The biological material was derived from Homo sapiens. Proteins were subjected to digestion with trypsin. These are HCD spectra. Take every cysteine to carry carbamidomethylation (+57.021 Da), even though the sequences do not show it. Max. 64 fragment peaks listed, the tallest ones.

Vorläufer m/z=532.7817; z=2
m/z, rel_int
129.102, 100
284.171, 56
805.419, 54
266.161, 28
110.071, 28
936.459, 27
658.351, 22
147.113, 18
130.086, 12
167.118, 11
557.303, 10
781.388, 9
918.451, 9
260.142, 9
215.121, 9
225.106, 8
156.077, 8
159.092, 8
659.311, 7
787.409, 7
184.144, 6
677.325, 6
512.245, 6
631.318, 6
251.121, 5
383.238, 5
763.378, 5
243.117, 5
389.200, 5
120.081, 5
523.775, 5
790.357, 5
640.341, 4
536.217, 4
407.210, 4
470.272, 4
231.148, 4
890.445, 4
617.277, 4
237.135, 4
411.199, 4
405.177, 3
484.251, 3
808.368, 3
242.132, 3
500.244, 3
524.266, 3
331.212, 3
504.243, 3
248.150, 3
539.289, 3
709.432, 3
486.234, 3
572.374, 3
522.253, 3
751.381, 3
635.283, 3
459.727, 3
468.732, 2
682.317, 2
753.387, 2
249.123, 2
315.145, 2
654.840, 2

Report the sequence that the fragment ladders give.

The precursor, m/z 532.7817 with charge state 2+, has neutral mass 1063.549 Da.

The y series goes from the C-terminus, and its starting value is water plus a proton (19.018):
y1 147.113: +128.095 = K
y2 284.171: +137.058 = H
y3 383.238: +99.067 = V
y4 470.272: +87.034 = S
y5 557.303: +87.031 = S
y6 658.351: +101.048 = T
y7 805.419: +147.068 = F
y8 936.459: +131.040 = M
Mass difference, last y ion to MH+: 128.10 = K

For the b series, read from the N-terminus and start from a proton (1.007):
b2 260.142: +259.135 = maybe K + M; order not shown
b3 407.210: +147.068 = F
b? 682.317: +275.107 = maybe F + Q, or M(+15.99) + Q; order not shown
b? 781.388: +99.071 = V
b? 918.451: +137.063 = H
Remaining mass between the last b ion and MH+ - H2O: 128.09 = K

Result: KMFTSSVHK, 1063.548 Da (calculated).

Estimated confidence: very strong
Explained peaks: 147.11 y1 +K | 284.17 y2 +H | 383.24 y3 +V | 470.27 y4 +S | 557.30 y5 +S | 658.35 y6 +T | 805.42 y7 +F | 936.46 y8 +M | 468.73 y8^2 | 260.14 b2 +KM | 407.21 b3 +F | 682.32 b6 +TSS | 781.39 b7 +V | 918.45 b8 +H | 459.73 b8^2 | 129.10 y1-18 | 130.09 y1-17 | 266.16 y2-18 | 539.29 y5-18 | 640.34 y6-18 | 787.41 y7-18 | 242.13 b2-18 | 243.12 b2-17 | 389.20 b3-18 | 763.38 b7-18 | 523.78 prec-18^2 | 524.27 prec-17^2 | 237.14 int. VH | 249.12 int. FT | 411.20 int. SSVH | 110.07 imm. H | 120.08 imm. F